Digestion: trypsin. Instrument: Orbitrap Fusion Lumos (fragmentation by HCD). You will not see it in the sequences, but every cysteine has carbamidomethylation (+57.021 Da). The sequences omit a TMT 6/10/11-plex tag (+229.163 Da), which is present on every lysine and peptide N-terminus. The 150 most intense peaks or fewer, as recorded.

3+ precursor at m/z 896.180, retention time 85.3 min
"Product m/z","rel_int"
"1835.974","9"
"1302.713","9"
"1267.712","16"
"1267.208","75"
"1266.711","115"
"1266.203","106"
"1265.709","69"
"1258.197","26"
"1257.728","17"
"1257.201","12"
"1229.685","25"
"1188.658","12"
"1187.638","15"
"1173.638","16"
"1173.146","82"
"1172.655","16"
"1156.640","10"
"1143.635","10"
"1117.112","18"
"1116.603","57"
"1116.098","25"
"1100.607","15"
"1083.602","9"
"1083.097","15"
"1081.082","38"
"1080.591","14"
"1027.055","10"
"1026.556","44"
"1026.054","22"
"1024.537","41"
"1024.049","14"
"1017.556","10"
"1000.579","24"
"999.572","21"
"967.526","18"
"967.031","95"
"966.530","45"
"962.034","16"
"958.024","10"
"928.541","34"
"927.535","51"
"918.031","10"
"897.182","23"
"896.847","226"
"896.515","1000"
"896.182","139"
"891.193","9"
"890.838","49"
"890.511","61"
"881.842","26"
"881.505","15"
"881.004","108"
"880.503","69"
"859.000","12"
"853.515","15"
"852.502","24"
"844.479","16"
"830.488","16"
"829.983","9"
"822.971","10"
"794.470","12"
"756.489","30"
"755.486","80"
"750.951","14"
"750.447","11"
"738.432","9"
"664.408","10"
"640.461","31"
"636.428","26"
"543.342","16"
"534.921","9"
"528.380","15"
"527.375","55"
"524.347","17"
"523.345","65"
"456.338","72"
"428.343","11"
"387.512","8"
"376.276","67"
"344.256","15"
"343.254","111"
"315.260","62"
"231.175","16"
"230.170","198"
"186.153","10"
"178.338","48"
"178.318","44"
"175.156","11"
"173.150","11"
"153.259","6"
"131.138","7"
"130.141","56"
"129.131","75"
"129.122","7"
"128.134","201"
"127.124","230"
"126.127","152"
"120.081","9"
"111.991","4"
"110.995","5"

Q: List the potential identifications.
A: IIALDGDTKNSTFSEIFK
Confidence: 99%

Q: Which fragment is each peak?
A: imm. F = 120.081, tag reporter = 126.127, tag reporter = 127.124, tag reporter = 128.134, tag reporter = 129.131, tag reporter = 130.141, tag reporter = 131.138, whole tag = 230.170, whole tag iso1 = 231.175, a1 = 315.260, b1 = 343.254, b1 iso1 = 344.256, y1 = 376.276, a2 = 428.343, b2 = 456.338, y2 = 523.345, y2 iso1 = 524.347, b3 = 527.375, b3 iso1 = 528.380, y3 = 636.428, b4 = 640.461, b10++ = 750.447, b10++ iso1 = 750.951, b5 = 755.486, b5 iso1 = 756.489, y10++ = 829.983, y10++ iso1 = 830.488, b12++ = 844.479, y5 = 852.502, y11++ = 880.503, y11++ iso1 = 881.004, y11++ iso2 = 881.505, precursor-NH3+++ = 890.511, precursor-NH3+++ iso1 = 890.838, precursor+++ = 896.182, b13++ = 918.031, b7 = 927.535, b7 iso1 = 928.541, y13-NH3++ = 958.024, y13++ = 966.530, y13++ iso1 = 967.031, y13++ iso2 = 967.526, y6 = 999.572, y6 iso1 = 1000.579, b15-NH3++ = 1017.556, y14++ = 1024.049, b15++ = 1026.054, b15++ iso1 = 1026.556, b15++ iso2 = 1027.055, y15++ = 1080.591, y7 = 1100.607, y16++ = 1116.098, y16++ iso1 = 1116.603, y16++ iso2 = 1117.112, y17++ = 1172.655, y8 = 1187.638

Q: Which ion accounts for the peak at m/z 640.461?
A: The ion b4 gives the peak at m/z 640.461; it corresponds to the first 4 residues (IIAL), charge 1+.